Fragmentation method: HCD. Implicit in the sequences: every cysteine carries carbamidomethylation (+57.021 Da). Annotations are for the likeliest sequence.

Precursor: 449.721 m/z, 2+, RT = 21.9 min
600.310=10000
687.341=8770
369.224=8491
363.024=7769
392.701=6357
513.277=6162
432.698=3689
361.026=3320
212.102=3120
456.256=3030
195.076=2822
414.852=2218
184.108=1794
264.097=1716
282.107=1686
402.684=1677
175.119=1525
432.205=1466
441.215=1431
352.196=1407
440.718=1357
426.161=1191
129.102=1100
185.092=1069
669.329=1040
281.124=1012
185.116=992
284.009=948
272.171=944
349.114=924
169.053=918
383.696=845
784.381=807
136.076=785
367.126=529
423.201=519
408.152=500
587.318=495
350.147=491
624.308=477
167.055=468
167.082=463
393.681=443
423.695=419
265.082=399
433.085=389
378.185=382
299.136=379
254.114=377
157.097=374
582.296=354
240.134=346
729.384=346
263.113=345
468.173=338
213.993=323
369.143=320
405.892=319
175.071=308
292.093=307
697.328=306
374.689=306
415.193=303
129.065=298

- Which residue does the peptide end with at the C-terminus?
  Arginine [R].

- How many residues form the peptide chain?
  9 amino acid residues.

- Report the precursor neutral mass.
  (m/z − 1.00728) × 2 = 897.427 Da.

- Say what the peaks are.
  175.119 [y1 +R]; 272.171 [y2 +P]; 369.224 [y3 +P]; 456.256 [y4 +S]; 513.277 [y5 +G]; 600.310 [y6 +S]; 687.341 [y7 +S]; 392.701 [y8^2 +P]; 212.102 [b2 +NP]; 299.136 [b3 +S]; 352.196 [y3-NH3]; 582.296 [y6-H2O]; 669.329 [y7-H2O]; 383.696 [y8-H2O^2]; 195.076 [b2-NH3]; 281.124 [b3-H2O]; 282.107 [b3-NH3]; 369.143 [b4-NH3]; 426.161 [b5-NH3]; 184.108 [a2]; 440.718 [precursor-H2O^2]; 157.097 [int. PS-CO]; 167.082 [int. PS-H2O]; 175.071 [int. SS]; 185.092 [int. PS]; 441.215 [precursor-H2O^2 iso1]

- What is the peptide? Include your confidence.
  NPSSGSPPR (high)

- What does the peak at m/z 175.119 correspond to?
  Identity of m/z 175.119: y1 - the last residue (R), charge 1+.

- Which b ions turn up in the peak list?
  b2 and b3.

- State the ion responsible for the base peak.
  The peak at m/z 600.310 is the ion y6, which here means the last 6 residues (SGSPPR), charge 1+.

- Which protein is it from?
  CTD small phosphatase-like protein 2 (CTDSPL2, Q05D32), residues 129 to 137.